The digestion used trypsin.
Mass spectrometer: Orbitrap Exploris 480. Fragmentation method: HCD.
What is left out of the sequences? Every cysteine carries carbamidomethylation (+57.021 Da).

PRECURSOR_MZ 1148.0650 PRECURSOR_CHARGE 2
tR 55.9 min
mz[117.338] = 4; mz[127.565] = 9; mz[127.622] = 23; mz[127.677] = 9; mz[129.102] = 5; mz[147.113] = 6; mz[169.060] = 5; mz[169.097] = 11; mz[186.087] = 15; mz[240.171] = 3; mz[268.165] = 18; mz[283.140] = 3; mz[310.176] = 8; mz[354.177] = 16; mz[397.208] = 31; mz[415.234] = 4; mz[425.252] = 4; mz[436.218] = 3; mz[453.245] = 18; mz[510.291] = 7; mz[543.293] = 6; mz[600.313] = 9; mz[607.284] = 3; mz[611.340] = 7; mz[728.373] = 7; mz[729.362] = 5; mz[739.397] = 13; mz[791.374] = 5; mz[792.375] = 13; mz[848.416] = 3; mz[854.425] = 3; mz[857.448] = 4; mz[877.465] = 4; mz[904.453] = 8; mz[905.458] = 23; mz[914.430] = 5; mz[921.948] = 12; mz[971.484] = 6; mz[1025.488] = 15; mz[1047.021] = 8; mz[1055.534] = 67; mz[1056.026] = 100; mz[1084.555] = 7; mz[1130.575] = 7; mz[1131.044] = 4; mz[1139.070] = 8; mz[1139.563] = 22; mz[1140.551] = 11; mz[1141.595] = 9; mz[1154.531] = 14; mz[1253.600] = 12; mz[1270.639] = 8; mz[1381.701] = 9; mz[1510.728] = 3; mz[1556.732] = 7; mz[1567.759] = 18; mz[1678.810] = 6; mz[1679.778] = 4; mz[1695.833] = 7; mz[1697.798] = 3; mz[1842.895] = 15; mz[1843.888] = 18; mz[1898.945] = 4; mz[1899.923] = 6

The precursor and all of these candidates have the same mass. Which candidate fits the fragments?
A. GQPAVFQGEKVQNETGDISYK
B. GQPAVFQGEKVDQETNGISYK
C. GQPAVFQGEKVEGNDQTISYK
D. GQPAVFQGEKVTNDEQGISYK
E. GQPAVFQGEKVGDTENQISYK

Option C.

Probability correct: 0.99
Assignments: y1-H2O 129.102; y1 147.113; b2-NH3 169.060; int PA 169.097; b2 186.087; int PAV 268.165; b3 283.140; y2 310.176; b4 354.177; y3 397.208; int PAVF 415.234; a5 425.252; b5-NH3 436.218; b5 453.245; y4 510.291; int PAVFQ 543.293; b6 600.313; y5 611.340; b7 728.373; y6 739.397; y15(2+) 848.416; y7 854.425; b9 914.430; y16(2+) 921.948; y17(2+) 971.484; y9 1025.488; y19-NH3(2+) 1047.021; y19(2+) 1055.534; parent-H2O(2+) 1139.070; b11 1141.595; y10 1154.531; y11 1253.600; b12 1270.639; y12 1381.701; y13 1510.728; b15 1556.732; y14 1567.759; y16 1842.895; y16+i 1843.888